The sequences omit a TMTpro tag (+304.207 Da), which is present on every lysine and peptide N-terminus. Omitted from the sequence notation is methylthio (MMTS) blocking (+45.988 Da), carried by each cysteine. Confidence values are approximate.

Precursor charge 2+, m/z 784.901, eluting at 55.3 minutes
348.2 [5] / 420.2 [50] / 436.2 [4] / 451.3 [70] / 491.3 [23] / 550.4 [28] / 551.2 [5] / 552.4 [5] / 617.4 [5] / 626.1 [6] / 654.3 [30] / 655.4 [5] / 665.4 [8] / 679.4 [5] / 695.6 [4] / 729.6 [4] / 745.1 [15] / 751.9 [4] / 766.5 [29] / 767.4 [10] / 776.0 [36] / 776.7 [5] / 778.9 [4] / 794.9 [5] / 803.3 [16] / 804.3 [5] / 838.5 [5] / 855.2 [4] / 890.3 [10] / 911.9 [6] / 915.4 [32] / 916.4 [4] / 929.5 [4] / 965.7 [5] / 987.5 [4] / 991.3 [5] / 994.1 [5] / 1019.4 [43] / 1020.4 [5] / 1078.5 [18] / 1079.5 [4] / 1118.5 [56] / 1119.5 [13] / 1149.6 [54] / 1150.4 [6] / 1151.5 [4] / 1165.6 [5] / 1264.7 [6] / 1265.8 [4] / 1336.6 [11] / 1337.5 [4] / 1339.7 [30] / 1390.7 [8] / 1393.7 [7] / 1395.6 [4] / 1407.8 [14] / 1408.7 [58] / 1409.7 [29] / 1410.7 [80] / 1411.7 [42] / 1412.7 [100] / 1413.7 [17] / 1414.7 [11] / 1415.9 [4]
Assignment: DAYCSEVK
Estimated probability: 99%
Not ruled out: -
Monoisotopic mass: 1567.7871 Da; Cleavages seen: 7 of 7; Protein match: Microtubule-associated protein 1B (MAP1B, P46821); Location: 1225-1232; Protein's organism: Homo sapiens; Precursor neutral mass: 1567.787 Da; Stretches of unproven order: none
Interpreted peaks:
348.2 [5] <?> / 420.2 [50] <b1+> / 436.2 [4] <?> / 451.3 [70] <y1+> / 491.3 [23] <b2+> / 550.4 [28] <y2+> / 551.2 [5] <y2+ isotope> / 552.4 [5] <?> / 617.4 [5] <?> / 626.1 [6] <?> / 654.3 [30] <b3+> / 655.4 [5] <b3+ isotope> / 665.4 [8] <?> / 679.4 [5] <y3+> / 695.6 [4] <?> / 729.6 [4] <?> / 745.1 [15] <?> / 751.9 [4] <?> / 766.5 [29] <y4+> / 767.4 [10] <y4+ isotope> / 776.0 [36] <precursor-H2O++> / 776.7 [5] <?> / 778.9 [4] <?> / 794.9 [5] <?> / 803.3 [16] <b4+> / 804.3 [5] <b4+ isotope> / 838.5 [5] <?> / 855.2 [4] <?> / 890.3 [10] <b5+> / 911.9 [6] <?> / 915.4 [32] <y5+> / 916.4 [4] <y5+ isotope> / 929.5 [4] <?> / 965.7 [5] <?> / 987.5 [4] <?> / 991.3 [5] <?> / 994.1 [5] <?> / 1019.4 [43] <b6+> / 1020.4 [5] <b6+ isotope> / 1078.5 [18] <y6+> / 1079.5 [4] <y6+ isotope> / 1118.5 [56] <b7+> / 1119.5 [13] <b7+ isotope> / 1149.6 [54] <y7+> / 1150.4 [6] <y7+ isotope> / 1151.5 [4] <?> / 1165.6 [5] <?> / 1264.7 [6] <?> / 1265.8 [4] <?> / 1336.6 [11] <?> / 1337.5 [4] <?> / 1339.7 [30] <?> / 1390.7 [8] <?> / 1393.7 [7] <?> / 1395.6 [4] <?> / 1407.8 [14] <?> / 1408.7 [58] <?> / 1409.7 [29] <?> / 1410.7 [80] <?> / 1411.7 [42] <?> / 1412.7 [100] <?> / 1413.7 [17] <?> / 1414.7 [11] <?> / 1415.9 [4] <?>

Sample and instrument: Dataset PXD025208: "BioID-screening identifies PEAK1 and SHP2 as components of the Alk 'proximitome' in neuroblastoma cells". The sample originates from Homo sapiens. Streptavidin pull-down of biotinylated proteins, on-bead LysC/trypsin digestion, TMTpro 16-plex labelling, high-pH reversed-phase fractionation into 5 fractions; nanoLC C18 on Orbitrap Fusion Lumos, SPS-MS3 reporter quantitation. Sample details: strain: neuroblastoma cell line expressing inducible ALK-BirA*; material: cells; extract: streptavidin pull-down of biotinylated proteins. Protease for the digest: trypsin. Instrument = Orbitrap Fusion Lumos; fragmentation = CID. MS2 resolution: low (0.5 m/z tolerance).